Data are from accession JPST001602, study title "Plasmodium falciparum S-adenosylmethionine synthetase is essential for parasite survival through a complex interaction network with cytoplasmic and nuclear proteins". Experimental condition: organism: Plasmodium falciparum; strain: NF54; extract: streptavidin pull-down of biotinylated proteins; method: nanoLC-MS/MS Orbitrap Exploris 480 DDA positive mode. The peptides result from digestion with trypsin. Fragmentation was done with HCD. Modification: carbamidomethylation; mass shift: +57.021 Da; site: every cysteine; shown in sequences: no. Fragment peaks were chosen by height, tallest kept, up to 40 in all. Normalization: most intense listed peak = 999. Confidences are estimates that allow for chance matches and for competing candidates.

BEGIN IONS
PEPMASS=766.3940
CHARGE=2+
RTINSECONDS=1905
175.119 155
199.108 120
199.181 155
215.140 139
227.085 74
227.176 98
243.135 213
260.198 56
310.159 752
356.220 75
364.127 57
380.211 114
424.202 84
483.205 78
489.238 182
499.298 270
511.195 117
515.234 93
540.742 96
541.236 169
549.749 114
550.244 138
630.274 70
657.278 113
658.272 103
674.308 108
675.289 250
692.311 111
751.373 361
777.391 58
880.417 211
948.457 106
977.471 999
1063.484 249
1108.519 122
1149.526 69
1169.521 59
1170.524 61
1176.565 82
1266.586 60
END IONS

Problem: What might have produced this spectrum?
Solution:
* ELLIDGNYDPINR | near certain, 99%

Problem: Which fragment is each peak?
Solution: 499.298 y4, 1063.484 y9, 243.135 b2, 489.238 internal YDPI, 175.119 y1, 215.140 a2, 948.457 y8, 1176.565 y10, 356.220 b3, 777.391 y6

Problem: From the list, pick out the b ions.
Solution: b2 and b3.

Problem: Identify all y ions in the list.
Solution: y1, y4, y6, y8, y9 and y10.

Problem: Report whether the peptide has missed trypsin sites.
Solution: There are none.